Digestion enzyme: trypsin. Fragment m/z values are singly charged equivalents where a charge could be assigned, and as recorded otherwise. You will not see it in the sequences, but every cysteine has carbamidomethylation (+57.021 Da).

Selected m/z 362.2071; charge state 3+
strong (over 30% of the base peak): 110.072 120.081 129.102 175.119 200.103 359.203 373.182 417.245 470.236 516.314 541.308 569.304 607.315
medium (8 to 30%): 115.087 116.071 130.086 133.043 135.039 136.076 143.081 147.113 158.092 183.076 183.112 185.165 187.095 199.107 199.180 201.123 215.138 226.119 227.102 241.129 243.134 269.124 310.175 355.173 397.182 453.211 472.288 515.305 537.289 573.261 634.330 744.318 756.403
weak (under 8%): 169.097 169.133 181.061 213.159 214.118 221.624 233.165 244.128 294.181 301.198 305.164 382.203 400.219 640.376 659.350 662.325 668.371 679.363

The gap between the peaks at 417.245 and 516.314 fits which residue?
The spacing comes out at 99.069. That corresponds to valine (V), residue mass 99.068.

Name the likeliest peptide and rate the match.
* TRDPVVIER (prob. 95%)

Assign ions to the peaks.
175.12 is y1; 417.25 is y3; 516.31 is y4; 373.18 is b3; 187.10 is b3²⁺; 470.24 is b4; 569.30 is b5; 668.37 is b6; 158.09 is y1-NH3; 400.22 is y3-NH3; 241.13 is b2-NH3; 355.17 is b3-H2O; 453.21 is b4-NH3; 541.31 is a5; 640.38 is a6; 185.17 is int VI-CO; 213.16 is int VI; 215.14 is int IE-CO; 243.13 is int IE

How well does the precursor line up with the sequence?
The m/z should be 362.2085 in theory, so the error is -3.9 ppm.

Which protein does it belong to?
RUN and FYVE domain-containing protein 2-like isoform X2 (LOC113496353, A0A7E5VSU1, Trichoplusia ni), residues 57 to 65.

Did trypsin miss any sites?
After R2; 1 in total.